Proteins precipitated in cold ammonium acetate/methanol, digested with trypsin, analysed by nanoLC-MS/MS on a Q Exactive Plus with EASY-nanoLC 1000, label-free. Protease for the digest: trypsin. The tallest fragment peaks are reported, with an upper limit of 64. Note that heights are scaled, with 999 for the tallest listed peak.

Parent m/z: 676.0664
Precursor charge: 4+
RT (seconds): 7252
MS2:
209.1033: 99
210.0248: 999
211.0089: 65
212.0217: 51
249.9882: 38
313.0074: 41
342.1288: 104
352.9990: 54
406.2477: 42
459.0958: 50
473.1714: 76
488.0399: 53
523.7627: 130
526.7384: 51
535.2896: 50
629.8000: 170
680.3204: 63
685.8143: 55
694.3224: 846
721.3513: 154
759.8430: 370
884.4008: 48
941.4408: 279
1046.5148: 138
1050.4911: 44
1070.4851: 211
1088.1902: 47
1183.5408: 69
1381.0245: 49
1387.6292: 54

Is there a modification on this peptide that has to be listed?
No.

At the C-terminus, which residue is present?
It is lysine (K).

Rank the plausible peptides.
1. HAYGNRFSIPDEMLEGYGEEMKK: 99%

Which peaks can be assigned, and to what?
406.2477,y3
535.2896,y4
721.3513,y6
941.4408,y8
1070.4851,y9
209.1033,b2
1046.5148,b9
523.7627,b9^2
629.8000,b11^2
1387.6292,b12
694.3224,b12^2
759.8430,b13^2
526.7384,y9-H2O^2
685.8143,b12-NH3^2
342.1288,internal PDE
473.1714,internal PDEM

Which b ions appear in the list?
b2, b9, b11, b12 and b13.